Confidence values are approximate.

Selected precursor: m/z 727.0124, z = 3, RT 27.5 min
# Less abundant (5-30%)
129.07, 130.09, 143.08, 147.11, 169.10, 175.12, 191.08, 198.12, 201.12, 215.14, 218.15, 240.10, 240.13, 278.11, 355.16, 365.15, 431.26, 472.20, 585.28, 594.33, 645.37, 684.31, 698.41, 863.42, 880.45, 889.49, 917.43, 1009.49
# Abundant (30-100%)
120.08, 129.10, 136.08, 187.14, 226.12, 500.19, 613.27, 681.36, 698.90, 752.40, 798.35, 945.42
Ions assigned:
y1 +K 147.11
y2 +A 218.15
y4 +NV 431.26
y5 +Y 594.33
y6 +S 681.36
y7 +A 752.40
y8 +Q 880.45
y9 +E 1009.49
b5 500.19
b6 +I 613.27
b7 +A 684.31
b8 +N 798.35
b9 +F 945.42
y1-H2O 129.10
y1-NH3 130.09
y2-NH3 201.12
y8-NH3 863.42
a2 191.08
a3 278.11
a5 472.20
a6 585.28
a9 917.43
internal PQ-CO 198.12
internal PQ 226.12
internal PQE 355.16
internal SYN 365.15
imm F 120.08
imm Y 136.08
Possible identities:
1. SMSGHIANFPQEQASYNVAK	99%
PTMs: none; Elemental formula: C94H143N27O31S; Theoretical neutral mass: 2178.0164 Da; Intensity explained: 77%

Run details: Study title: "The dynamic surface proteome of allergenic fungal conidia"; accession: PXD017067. Live conidia washed in ammonium bicarbonate, shaved with trypsin for 5 min, filtered and dried; secreted proteins purified by C4 SPE and digested. Nano-RSLC C18 reversed-phase, Q Exactive Plus/HF, positive mode, Top10 DDA with HCD. Conditions of this sample: organism: Alternaria alternata; material: resting conidia. Enzymatic digestion was performed using trypsin.